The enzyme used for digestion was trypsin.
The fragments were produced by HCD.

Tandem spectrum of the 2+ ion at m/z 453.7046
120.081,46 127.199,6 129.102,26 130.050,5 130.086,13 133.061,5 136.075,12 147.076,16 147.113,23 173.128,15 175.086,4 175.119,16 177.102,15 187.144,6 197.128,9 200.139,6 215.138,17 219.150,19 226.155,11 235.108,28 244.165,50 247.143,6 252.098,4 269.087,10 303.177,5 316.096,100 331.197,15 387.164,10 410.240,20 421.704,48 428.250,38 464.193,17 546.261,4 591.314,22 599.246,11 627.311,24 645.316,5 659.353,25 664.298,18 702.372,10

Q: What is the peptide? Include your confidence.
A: (-17.03)-QGM(+15.99)YPSPK
Estimated probability: 0.99

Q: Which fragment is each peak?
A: 129.102 is y1-H2O; 130.086 is y1-NH3; 136.075 is imm. Y; 147.113 is y1; 226.155 is y2-H2O; 244.165 is y2; 252.098 is b3-CH4SO; 316.096 is b3; 331.197 is y3; 410.240 is y4-H2O; 421.704 is parent-CH4SO++; 428.250 is y4; 591.314 is y5; 599.246 is b6-CH4SO

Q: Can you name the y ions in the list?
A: y1, y2, y3, y4 and y5.

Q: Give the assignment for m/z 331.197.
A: m/z 331.197: y3, the last 3 residues (SPK), charge 1+.